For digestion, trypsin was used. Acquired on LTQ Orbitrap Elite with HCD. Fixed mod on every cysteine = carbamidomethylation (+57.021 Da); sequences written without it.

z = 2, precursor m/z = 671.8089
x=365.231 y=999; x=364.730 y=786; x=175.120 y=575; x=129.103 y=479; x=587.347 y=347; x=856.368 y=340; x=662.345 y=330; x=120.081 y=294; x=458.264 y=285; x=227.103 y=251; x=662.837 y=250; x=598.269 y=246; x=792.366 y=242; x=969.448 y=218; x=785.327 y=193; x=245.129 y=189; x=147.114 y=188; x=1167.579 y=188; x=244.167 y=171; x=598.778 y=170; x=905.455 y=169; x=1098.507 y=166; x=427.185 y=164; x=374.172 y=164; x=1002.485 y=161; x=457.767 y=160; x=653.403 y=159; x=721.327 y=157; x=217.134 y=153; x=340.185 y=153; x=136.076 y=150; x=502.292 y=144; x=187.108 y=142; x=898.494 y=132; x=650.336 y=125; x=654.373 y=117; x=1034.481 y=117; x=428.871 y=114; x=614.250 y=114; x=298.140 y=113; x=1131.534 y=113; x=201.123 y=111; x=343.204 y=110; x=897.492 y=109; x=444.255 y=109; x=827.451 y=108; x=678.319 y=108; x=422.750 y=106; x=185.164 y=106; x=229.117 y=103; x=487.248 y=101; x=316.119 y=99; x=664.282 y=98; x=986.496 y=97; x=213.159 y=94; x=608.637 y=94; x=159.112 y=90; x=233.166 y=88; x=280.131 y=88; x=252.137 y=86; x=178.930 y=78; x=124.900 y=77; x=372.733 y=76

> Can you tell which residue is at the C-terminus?
Arginine (R).

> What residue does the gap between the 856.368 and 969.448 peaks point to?
Gap: 113.080 | Match: leucine or isoleucine (L/I) | Residue mass: 113.084

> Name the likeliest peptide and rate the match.
  FPELAYM(+15.99)NEGR - 0.99

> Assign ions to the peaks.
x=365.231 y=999 none; x=364.730 y=786 none; x=175.120 y=575 y1; x=129.103 y=479 none; x=587.347 y=347 none; x=856.368 y=340 y7; x=662.345 y=330 none; x=120.081 y=294 immonium F; x=458.264 y=285 none; x=227.103 y=251 none; x=662.837 y=250 none; x=598.269 y=246 y10++; x=792.366 y=242 y7-CH4SO; x=969.448 y=218 y8; x=785.327 y=193 y6; x=245.129 y=189 b2; x=147.114 y=188 none; x=1167.579 y=188 none; x=244.167 y=171 none; x=598.778 y=170 none; x=905.455 y=169 y8-CH4SO; x=1098.507 y=166 none; x=427.185 y=164 none; x=374.172 y=164 b3; x=1002.485 y=161 none; x=457.767 y=160 none; x=653.403 y=159 none; x=721.327 y=157 y6-CH4SO; x=217.134 y=153 a2; x=340.185 y=153 int PEL; x=136.076 y=150 immonium Y; x=502.292 y=144 none; x=187.108 y=142 none; x=898.494 y=132 none; x=650.336 y=125 none; x=654.373 y=117 none; x=1034.481 y=117 none; x=428.871 y=114 none; x=614.250 y=114 none; x=298.140 y=113 none; x=1131.534 y=113 none; x=201.123 y=111 none; x=343.204 y=110 none; x=897.492 y=109 none; x=444.255 y=109 none; x=827.451 y=108 none; x=678.319 y=108 none; x=422.750 y=106 none; x=185.164 y=106 none; x=229.117 y=103 none; x=487.248 y=101 none; x=316.119 y=99 none; x=664.282 y=98 none; x=986.496 y=97 none; x=213.159 y=94 none; x=608.637 y=94 none; x=159.112 y=90 none; x=233.166 y=88 none; x=280.131 y=88 none; x=252.137 y=86 none; x=178.930 y=78 none; x=124.900 y=77 none; x=372.733 y=76 none

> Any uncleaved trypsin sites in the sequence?
No.

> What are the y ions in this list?
y1, y6, y7, y8 and y10.

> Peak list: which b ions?
b2 and b3.

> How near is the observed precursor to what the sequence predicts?
The theoretical value, m/z 671.8084, yields a relative error of +0.7 ppm.